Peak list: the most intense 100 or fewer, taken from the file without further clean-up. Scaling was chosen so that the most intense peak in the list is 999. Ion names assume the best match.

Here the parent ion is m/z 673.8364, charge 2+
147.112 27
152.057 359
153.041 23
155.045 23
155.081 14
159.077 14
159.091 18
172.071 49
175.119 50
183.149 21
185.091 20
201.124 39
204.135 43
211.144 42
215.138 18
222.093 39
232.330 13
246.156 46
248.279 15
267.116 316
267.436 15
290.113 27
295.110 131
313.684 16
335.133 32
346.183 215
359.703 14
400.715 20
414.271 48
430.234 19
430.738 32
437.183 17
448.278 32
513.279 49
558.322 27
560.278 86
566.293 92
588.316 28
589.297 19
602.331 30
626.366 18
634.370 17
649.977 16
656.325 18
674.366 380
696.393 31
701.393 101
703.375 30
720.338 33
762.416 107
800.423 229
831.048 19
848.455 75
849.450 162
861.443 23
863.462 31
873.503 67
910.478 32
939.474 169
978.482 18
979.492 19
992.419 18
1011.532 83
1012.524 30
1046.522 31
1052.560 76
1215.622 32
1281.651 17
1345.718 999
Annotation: [(147.11, "y1 +K"), (448.28, "y4 +STL"), (696.39, "y6 +TF"), (939.47, "y8 +NE"), (1052.56, "y9 +L"), (1215.62, "y10 +Y"), (295.11, "b2 +MY"), (267.12, "a2")]
Best candidate: MYLNETFSTLK
Confidence: almost certain
Monoisotopic mass: 1345.6588 Da
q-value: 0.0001
Taxon: Caenorhabditis elegans
Order taken from the database: N4-E5, T6-F7, S8-L10

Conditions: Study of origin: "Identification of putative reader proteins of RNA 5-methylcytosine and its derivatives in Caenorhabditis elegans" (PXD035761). Sample from Caenorhabditis elegans. Sample conditions: material: whole worm lysate, RNA bait pulldown; time: gravid adult; medium: NGM plates with E. coli HB101. The proteins were cleaved with trypsin. Run on Q Exactive. The software merged each recognised isotope cluster into one peak at charge 1.